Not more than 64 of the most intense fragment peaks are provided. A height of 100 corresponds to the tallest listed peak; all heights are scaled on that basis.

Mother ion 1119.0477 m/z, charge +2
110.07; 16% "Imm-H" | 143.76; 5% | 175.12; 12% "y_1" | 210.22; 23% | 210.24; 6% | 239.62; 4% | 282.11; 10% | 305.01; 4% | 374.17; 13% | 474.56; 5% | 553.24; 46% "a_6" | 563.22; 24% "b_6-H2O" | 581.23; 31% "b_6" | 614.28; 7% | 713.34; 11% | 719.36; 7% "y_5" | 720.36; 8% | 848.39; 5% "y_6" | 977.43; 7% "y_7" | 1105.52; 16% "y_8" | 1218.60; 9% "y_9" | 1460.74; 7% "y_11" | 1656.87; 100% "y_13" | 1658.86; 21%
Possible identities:
  SPDSGHPVELIKEESYFFR | 0.90
Modified residues: none
Monoisotopic mass: 2236.0800 Da
Precursor mass error: +0.4 ppm
Intensity explained: 71%
Backbone bonds with an ion: 8 of 18
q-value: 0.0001
From protein: Methionine--tRNA ligase (metG, P37465)
Measured neutral mass: 2236.081 Da
Order taken from the database: S1-H6, P7-V8, E9-L10, S15-F18

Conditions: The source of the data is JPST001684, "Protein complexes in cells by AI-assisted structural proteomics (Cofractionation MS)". Biological source: Bacillus subtilis subsp. subtilis str. 168. Experimental condition: strain: 168. enzyme=trypsin. Measurements were performed with Q Exactive as the instrument.